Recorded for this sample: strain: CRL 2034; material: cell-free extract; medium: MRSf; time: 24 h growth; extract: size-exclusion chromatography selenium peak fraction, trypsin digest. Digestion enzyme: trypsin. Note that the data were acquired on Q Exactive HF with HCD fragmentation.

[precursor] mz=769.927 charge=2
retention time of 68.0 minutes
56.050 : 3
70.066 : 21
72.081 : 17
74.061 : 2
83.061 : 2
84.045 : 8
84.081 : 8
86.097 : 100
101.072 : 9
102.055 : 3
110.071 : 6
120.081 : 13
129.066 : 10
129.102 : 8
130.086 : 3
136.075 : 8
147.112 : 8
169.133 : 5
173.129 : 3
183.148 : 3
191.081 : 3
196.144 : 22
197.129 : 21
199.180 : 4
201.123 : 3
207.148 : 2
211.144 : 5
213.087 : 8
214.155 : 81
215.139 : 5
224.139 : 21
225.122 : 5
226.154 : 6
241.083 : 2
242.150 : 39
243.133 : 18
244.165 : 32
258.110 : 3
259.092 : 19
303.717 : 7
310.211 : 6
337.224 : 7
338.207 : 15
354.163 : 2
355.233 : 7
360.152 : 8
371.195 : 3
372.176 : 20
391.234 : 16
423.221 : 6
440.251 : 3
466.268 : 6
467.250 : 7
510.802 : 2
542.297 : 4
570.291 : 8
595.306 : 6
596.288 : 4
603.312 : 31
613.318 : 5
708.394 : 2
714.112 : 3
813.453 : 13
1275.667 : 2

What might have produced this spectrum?
QIIEELPLPDFPK - 99%

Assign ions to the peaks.
70.07 is immonium P, 84.05 is immonium E-H2O, 84.08 is immonium K-NH3, 86.10 is immonium L/I, 101.07 is a1, 102.06 is immonium E, 120.08 is immonium F, 129.10 is y1-H2O, 130.09 is y1-NH3, 147.11 is y1, 183.15 is internal LP-CO, 211.14 is internal LP, 213.09 is internal PD, 214.16 is a2, 215.14 is internal IE-CO, 224.14 is b2-H2O, 225.12 is b2-NH3, 226.15 is y2-H2O, 241.08 is internal EE-H2O, 242.15 is b2, 243.13 is internal IE, 244.17 is y2, 259.09 is internal EE, 337.22 is b3-H2O, 338.21 is b3-NH3, 354.16 is internal IEE-H2O, 355.23 is b3, 360.15 is internal PDF, 372.18 is internal IEE, 391.23 is y3, 423.22 is internal PLPD, 466.27 is b4-H2O, 467.25 is b4-NH3, 570.29 is internal PLPDF, 595.31 is b5-H2O, 596.29 is b5-NH3, 603.31 is y5, 613.32 is b5, 708.39 is b6-H2O, 813.45 is y7

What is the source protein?
Fe-S cluster assembly scaffold protein SufB (SufB) (R53137_KAKDMLNK_01312, A0ABN9YWU3), residues 7 to 19; the same sequence is also encoded elsewhere (other genes: 1).

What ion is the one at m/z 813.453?
Peak m/z 813.453 -> y7: the last 7 residues (PLPDFPK), charge 1+.

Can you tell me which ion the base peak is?
m/z 86.097 is assigned as immonium L/I, that is, the immonium ion of leucine or isoleucine.